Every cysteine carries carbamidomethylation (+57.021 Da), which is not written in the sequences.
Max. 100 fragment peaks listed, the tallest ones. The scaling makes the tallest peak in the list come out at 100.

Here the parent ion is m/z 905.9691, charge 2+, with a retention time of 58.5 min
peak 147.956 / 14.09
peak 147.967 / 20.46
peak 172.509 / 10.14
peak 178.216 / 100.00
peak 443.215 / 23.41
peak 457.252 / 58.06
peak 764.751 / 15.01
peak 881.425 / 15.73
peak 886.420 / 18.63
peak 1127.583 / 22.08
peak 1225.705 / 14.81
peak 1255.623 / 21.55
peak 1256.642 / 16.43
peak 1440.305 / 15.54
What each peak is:
457.252 y4
1127.583 y9
1255.623 y10 +Q
443.215 b4
First choice: AELEIQK[GG]DALEPGQR
Reliability: high
Molecular formula: C76H127N23O28; Precursor error: +0.9 ppm; Bond coverage: 4 of 14; From protein: Adenine phosphoribosyltransferase (APRT, P07741); Protein positions: 108-122; Protein's organism: Homo sapiens; Residues the ladder does not order: A1-E4, K7-E11, P12-R15

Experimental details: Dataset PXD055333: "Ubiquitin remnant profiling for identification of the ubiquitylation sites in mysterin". Taxonomy: Homo sapiens. Sample details: strain: HEK293T; material: cells; genotype: mysterin ATPase mutant (K2426A/K2775A) overexpression; extract: K-ε-GG ubiquitin remnant peptide enrichment. The peptides come from proteins digested with trypsin. Data were collected with HCD fragmentation on Orbitrap Fusion Lumos.